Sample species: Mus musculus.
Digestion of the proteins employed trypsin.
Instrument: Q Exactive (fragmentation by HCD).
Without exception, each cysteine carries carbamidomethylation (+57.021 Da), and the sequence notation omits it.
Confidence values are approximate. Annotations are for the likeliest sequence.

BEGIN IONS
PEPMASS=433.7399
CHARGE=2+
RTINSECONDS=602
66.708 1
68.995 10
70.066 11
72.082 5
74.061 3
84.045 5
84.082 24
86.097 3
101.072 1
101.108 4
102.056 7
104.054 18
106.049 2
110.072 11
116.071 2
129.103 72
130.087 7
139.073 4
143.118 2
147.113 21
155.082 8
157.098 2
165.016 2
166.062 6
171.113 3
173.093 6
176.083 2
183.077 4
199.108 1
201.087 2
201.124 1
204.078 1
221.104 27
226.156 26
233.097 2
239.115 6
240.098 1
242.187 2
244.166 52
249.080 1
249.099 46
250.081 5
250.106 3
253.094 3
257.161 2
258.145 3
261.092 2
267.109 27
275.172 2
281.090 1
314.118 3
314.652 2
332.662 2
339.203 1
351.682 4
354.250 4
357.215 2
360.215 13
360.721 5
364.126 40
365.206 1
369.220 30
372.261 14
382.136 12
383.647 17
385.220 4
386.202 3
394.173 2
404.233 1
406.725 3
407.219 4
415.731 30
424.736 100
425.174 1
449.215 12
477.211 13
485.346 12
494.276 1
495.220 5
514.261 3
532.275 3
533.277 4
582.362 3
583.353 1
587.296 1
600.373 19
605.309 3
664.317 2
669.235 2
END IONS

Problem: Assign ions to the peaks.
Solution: 424.736 [p-H2O 2+], 129.103 [y1-H2O], 244.166 [y2], 249.099 [b2-H2O], 364.126 [b3-H2O], 369.220 [y6 2+], 267.109 [b2], 226.156 [y2-H2O], 84.082 [immonium K-NH3], 147.113 [y1], 600.373 [y5], 372.261 [y3], 477.211 [b4-H2O], 360.215 [y6-H2O 2+], 485.346 [y4], 382.136 [b3], 70.066 [immonium P], 110.072 [immonium H], 102.056 [a1], 130.087 [y1-NH3], 239.115 [a2], 84.045 [immonium E-H2O], 495.220 [b4], 351.682 [b6-H2O 2+], 354.250 [y3-H2O], 101.108 [immonium K], 86.097 [immonium L/I], 253.094 [int. HD], 605.309 [b5-H2O], 582.362 [y5-H2O], 242.187 [int. LK], 357.215 [int. DLK], 494.276 [int. HDLK]

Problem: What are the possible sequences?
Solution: EHDLKPK
ID confidence: 99%
Could also be: none